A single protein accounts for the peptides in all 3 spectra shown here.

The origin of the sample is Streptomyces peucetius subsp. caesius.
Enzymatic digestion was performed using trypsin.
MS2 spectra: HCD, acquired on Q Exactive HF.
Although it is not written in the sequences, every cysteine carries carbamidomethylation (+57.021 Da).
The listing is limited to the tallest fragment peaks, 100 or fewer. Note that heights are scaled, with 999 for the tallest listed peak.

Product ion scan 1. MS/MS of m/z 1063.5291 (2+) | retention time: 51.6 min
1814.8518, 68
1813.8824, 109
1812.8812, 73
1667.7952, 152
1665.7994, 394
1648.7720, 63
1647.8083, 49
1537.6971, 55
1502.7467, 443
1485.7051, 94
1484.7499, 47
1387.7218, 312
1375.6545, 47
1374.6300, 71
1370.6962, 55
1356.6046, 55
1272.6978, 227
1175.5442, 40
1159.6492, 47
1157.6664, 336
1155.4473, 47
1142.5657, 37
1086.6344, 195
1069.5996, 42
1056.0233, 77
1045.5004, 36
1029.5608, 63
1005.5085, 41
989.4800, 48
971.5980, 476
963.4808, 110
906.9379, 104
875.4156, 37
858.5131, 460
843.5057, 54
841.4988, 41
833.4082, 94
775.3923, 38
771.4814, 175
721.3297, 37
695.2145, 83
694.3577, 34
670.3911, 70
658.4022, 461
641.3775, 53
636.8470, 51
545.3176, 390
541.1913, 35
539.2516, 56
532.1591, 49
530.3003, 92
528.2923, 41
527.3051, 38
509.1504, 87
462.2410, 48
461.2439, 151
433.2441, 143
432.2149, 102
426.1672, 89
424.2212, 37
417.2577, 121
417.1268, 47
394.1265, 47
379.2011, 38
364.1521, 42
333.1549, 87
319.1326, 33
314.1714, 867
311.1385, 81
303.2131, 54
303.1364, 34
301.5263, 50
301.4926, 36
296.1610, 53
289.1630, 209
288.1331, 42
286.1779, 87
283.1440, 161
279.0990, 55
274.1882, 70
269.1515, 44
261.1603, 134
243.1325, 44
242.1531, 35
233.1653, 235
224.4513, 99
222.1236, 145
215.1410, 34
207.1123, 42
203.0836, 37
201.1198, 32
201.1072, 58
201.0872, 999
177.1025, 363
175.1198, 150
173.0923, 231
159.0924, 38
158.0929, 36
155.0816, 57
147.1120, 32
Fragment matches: 147.1120 y1; 173.0923 a2; 201.0872 b2; 215.1410 internal EL-CO; 233.1653 internal LF-CO; 243.1325 internal EL; 261.1603 internal LF; 279.0990 internal YD; 283.1440 internal FY-CO; 286.1779 a3; 296.1610 b3-H2O; 303.2131 y2; 311.1385 internal FY; 314.1714 b3; 394.1265 internal YDD; 417.1268 internal DDDA; 417.2577 y3; 424.2212 internal LFY; 426.1672 internal FYD; 433.2441 a4; 461.2439 b4; 509.1504 internal YDDD; 527.3051 y4-H2O; 528.2923 y4-NH3; 539.2516 internal LFYD; 541.1913 internal FYDD; 545.3176 y4; 636.8470 y11 2+; 641.3775 y5-NH3; 658.4022 y5; 694.3577 y12 2+; 721.3297 b6-H2O; 771.4814 y6; 833.4082 y14 2+; 841.4988 y7-NH3; 858.5131 y7; 906.9379 y15 2+; 963.4808 y16 2+; 971.5980 y8; 1069.5996 y9-NH3; 1086.6344 y9; 1155.4473 b10; 1157.6664 y10; 1272.6978 y11; 1370.6962 y12-NH3; 1387.7218 y12; 1484.7499 y13-H2O; 1485.7051 y13-NH3; 1502.7467 y13; 1647.8083 y14-H2O; 1648.7720 y14-NH3; 1665.7994 y14; 1812.8812 y15; 1813.8824 y15 iso1
Possible peptides:
#1 AELFYDDDADLSIIQNRK 99%

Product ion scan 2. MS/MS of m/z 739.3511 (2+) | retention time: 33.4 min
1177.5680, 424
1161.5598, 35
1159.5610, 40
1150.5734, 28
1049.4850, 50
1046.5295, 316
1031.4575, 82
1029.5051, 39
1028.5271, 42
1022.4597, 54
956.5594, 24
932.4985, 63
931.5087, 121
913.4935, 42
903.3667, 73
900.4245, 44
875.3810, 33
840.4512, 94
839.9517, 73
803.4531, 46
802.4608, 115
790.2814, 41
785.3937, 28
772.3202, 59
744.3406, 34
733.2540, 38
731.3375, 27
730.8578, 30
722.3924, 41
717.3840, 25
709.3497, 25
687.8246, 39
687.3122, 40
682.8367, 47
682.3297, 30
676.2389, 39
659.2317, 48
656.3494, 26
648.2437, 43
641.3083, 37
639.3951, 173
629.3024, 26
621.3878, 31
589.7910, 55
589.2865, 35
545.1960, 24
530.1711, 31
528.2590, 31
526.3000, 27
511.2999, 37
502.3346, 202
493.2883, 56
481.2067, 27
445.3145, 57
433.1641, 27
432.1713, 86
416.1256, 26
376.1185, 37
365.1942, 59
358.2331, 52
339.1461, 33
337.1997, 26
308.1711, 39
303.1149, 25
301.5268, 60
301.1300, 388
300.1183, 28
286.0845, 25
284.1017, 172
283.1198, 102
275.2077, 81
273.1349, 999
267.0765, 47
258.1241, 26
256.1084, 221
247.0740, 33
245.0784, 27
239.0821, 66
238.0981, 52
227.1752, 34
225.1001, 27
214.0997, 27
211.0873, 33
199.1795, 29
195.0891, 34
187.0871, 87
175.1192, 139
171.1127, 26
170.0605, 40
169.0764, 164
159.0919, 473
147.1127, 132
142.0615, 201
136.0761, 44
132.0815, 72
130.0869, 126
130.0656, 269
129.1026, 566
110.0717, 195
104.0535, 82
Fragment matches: 104.0535 M immonium; 110.0717 H immonium; 129.1026 y1-H2O; 130.0869 y1-NH3; 136.0761 Y immonium; 147.1127 y1; 159.0919 W immonium; 171.1127 internal GL; 195.0891 internal HG; 245.0784 internal DE; 247.0740 internal MD; 273.1349 a2; 275.2077 y2; 283.1198 b2-H2O; 284.1017 b2-NH3; 301.1300 b2; 365.1942 internal HGGL; 376.1185 internal MDE; 432.1713 b3; 445.3145 y4; 502.3346 y5; 530.1711 b4-NH3; 545.1960 internal DEYH; 589.2865 y10 2+; 639.3951 y6; 648.2437 a5; 676.2389 b5; 682.3297 y11 2+; 682.8367 y11 2+ iso1; 802.4608 y7; 913.4935 y8-H2O; 931.5087 y8; 1028.5271 y9-H2O; 1029.5051 y9-NH3; 1046.5295 y9; 1159.5610 y10-H2O; 1177.5680 y10
Possible peptides:
#1 NWMDEYHGGLKK 99%

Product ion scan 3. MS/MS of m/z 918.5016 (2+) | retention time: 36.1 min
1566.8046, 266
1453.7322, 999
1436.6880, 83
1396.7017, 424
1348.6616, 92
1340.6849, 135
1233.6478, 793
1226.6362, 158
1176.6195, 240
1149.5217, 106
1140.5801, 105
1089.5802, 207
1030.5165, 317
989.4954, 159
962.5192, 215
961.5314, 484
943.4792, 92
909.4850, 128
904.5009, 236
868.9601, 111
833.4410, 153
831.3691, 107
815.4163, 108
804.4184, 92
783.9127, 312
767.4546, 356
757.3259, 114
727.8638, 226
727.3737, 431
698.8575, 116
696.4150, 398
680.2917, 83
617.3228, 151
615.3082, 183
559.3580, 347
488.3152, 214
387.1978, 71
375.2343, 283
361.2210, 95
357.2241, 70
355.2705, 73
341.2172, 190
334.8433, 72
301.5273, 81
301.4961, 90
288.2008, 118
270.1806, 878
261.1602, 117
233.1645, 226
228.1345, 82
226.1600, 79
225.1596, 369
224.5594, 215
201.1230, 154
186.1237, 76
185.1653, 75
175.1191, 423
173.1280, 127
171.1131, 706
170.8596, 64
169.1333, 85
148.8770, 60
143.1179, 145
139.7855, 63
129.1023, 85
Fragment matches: 143.1179 a2; 171.1131 b2; 173.1280 internal LS-CO; 175.1191 y1; 201.1230 internal LS; 270.1806 b3; 288.2008 y2; 341.2172 internal AVIG; 357.2241 y3-H2O; 375.2343 y3; 488.3152 y4; 559.3580 y5; 617.3228 y12 2+; 696.4150 y6; 698.8575 y13 2+; 727.3737 y14 2+; 767.4546 y7; 783.9127 y15 2+; 833.4410 y16 2+; 868.9601 y17 2+; 904.5009 y8; 909.4850 precursor-H2O 2+; 961.5314 y9; 1089.5802 y10; 1140.5801 b12; 1176.6195 y11; 1233.6478 y12; 1348.6616 b14; 1396.7017 y13; 1436.6880 y14-NH3; 1453.7322 y14; 1566.8046 y15
Possible peptides:
#1 VAVIGYGSQGHAHALSLR 99%

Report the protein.
Ketol-acid reductoisomerase (NADP(+)) (ilvC, A0ABY6IF96).

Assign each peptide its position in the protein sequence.
AELFYDDDADLSIIQNRK (19-36), VAVIGYGSQGHAHALSLR (37-54), NWMDEYHGGLKK (307-318).

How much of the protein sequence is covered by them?
14% of the sequence (48 out of 350 residues).